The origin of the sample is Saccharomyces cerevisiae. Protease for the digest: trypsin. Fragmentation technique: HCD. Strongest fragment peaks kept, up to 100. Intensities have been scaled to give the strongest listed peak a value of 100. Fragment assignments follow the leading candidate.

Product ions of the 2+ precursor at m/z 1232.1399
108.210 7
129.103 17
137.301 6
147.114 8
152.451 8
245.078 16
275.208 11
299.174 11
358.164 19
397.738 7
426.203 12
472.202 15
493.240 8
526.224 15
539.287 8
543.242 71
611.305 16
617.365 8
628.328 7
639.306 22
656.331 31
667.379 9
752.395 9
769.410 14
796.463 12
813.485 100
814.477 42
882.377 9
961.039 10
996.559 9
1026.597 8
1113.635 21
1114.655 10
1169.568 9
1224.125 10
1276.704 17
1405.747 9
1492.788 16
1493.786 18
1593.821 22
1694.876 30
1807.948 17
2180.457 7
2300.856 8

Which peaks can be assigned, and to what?
y1 +K 147.114
y2 +K 275.208
y5 +NDI 617.365
y7 +PV 813.485
y9 +NV 1026.597
y10 +S 1113.635
y11 +Y 1276.704
y12 +E 1405.747
y13 +S 1492.788
y14 +T 1593.821
y15 +T 1694.876
y16 +L 1807.948
y17(2+) +L 961.039
b2 +DE 245.078
b3 +L 358.164
b4 +N 472.202
b5 +A 543.242
b6 +L 656.331
b7 +L 769.410
y1-H2O 129.103
y7-NH3 796.463
b5-NH3 526.224
b6-NH3 639.306
b7-NH3 752.395
b11-H2O 1169.568
internal LNA 299.174
internal PVND 426.203
internal PVNDI 539.287
internal PVNDIK 667.379
y13 iso1 1493.786

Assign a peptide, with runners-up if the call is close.
1. DELNALLTTSEYSNVPVNDIKK (confidence 0.99)

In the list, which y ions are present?
y1, y2, y5, y7, y9, y10, y11, y12, y13, y14, y15, y16 and y17.

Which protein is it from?
Small ribosomal subunit protein mS35 (RSM24, Q03976), residues 85 to 106.

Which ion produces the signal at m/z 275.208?
The ion y2 gives the peak at m/z 275.208; it corresponds to the last 2 residues (KK), charge 1+.